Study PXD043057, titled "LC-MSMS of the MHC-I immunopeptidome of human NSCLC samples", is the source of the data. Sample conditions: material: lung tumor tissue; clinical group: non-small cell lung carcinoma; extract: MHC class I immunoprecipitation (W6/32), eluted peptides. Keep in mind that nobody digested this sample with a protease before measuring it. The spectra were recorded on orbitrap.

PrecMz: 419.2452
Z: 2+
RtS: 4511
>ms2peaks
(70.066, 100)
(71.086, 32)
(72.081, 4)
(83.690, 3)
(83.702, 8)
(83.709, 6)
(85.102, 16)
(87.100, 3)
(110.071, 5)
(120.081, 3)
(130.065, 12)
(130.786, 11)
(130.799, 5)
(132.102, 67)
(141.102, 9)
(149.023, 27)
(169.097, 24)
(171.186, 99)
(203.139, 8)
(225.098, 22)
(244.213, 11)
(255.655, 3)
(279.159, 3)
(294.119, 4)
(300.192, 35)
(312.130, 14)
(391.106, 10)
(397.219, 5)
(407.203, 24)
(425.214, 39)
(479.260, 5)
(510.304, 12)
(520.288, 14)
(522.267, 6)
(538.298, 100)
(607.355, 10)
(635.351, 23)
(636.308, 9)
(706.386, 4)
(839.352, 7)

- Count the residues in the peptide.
  Length: 8 residues.

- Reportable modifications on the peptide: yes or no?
  No, nothing to report.

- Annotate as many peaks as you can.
  Imm-P at 70.07; Imm-H at 110.07; y1 at 132.10; int. PA-CO at 141.10; int. PA at 169.10; y2 at 203.14; b2 at 225.10; b3-H2O at 294.12; y3 at 300.19; b3 at 312.13; a4 at 397.22; b4-H2O at 407.20; b4 at 425.21; a5 at 510.30; b5-H2O at 520.29; b5 at 538.30; a6 at 607.36; b6 at 635.35; b7 at 706.39

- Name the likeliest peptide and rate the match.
  SHSLLPAL [0.98]

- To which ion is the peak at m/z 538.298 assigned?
  m/z 538.298 corresponds to b5, i.e. the first 5 residues (SHSLL), charge 1+.

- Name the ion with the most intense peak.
  It is Imm-P at m/z 70.066: the immonium ion of proline.

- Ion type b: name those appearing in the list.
  b2, b3, b4, b5, b6 and b7.